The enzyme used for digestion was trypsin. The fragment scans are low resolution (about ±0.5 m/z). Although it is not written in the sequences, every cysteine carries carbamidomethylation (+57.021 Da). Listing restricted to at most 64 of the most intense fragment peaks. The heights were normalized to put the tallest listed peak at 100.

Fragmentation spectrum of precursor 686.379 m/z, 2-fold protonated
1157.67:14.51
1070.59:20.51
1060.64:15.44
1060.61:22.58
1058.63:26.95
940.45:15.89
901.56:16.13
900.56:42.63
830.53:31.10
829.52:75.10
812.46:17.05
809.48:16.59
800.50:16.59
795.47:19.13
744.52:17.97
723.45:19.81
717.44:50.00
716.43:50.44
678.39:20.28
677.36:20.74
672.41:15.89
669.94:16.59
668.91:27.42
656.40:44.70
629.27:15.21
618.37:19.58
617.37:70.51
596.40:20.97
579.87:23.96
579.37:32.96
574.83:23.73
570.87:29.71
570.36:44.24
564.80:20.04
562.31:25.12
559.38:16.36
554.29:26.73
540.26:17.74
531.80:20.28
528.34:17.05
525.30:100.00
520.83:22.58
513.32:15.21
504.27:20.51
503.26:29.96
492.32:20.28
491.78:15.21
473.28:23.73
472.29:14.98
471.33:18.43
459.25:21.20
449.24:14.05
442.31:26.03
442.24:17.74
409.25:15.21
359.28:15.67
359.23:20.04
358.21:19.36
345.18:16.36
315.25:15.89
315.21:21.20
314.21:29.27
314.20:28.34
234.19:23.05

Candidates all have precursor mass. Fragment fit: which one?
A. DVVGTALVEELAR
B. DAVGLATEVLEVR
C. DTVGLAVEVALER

Choice A (DVVGTALVEELAR). Count the b and y ions that match: 13 for A, 3 for B and 5 for C.

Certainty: 99%
Identified fragments: 314.21 = b3, 359.23 = y3, 471.33 = y4-NH3, 472.29 = b5, 525.30 = b6-H2O, 570.36 = y11-H2O^2, 579.37 = y11^2, 617.37 = y5, 618.37 = y5 isotope, 656.40 = b7, 677.36 = p-H2O^2, 716.43 = y6, 812.46 = y7-NH3, 829.52 = y7, 830.53 = y7 isotope, 900.56 = y8, 901.56 = y8 isotope, 1058.63 = y10, 1157.67 = y11